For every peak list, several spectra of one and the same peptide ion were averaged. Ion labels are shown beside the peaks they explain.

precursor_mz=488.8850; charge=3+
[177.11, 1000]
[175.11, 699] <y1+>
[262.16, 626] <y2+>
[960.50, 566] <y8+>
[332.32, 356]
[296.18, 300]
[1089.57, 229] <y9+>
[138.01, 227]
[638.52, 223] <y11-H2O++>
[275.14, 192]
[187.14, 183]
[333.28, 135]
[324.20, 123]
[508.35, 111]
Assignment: GNGFEGFGHHYSR
P(correct): 90%
Competing matches: none in contention
PTMs: none
Chemical formula: C65H85N21O19
Bond coverage: 4 of 12

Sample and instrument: The sample comes from Zea mays. Fragmentation technique: HCD. Fragments were measured at unit resolution, so match them within 0.5 m/z.